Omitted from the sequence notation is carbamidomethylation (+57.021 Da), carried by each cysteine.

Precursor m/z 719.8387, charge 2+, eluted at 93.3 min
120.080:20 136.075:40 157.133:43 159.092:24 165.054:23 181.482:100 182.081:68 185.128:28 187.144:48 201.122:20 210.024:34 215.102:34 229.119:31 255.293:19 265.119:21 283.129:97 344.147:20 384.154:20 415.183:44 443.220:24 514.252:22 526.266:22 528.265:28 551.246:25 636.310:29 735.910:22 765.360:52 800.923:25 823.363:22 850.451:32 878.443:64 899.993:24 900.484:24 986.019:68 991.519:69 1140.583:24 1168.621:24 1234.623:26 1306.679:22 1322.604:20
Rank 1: VDVEALENSAGATY
How sure: fairly confident, 90%
Modifications: none
Calculated monoisotopic mass: 1437.6624 Da
Intensity explained: 28%
Protein: Signal recognition particle subunit SRP72 (SRP72, O76094)
Position in protein: 516-529
Species: Homo sapiens
Peptide ends: one end was not made by the enzyme
Peak annotations:
120.080 20 ?
136.075 40 Imm-Y
157.133 43 ?
159.092 24 ?
165.054 23 ?
181.482 100 ?
182.081 68 y1+
185.128 28 ?
187.144 48 ?
201.122 20 ?
210.024 34 ?
215.102 34 b2+
229.119 31 ?
255.293 19 ?
265.119 21 y2-H2O+
283.129 97 y2+
344.147 20 internal DVE
384.154 20 ?
415.183 44 internal DVEA
443.220 24 b4+
514.252 22 b5+
526.266 22 ?
528.265 28 ?
551.246 25 y6-H2O+
636.310 29 ?
735.910 22 ?
765.360 52 ?
800.923 25 ?
823.363 22 ?
850.451 32 ?
878.443 64 ?
899.993 24 ?
900.484 24 ?
986.019 68 ?
991.519 69 ?
1140.583 24 ?
1168.621 24 ?
1234.623 26 ?
1306.679 22 ?
1322.604 20 ?

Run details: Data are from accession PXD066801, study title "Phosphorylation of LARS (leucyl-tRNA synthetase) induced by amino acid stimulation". Sample source (organism): Homo sapiens. Digest: trypsin. The instrument used was Orbitrap Eclipse.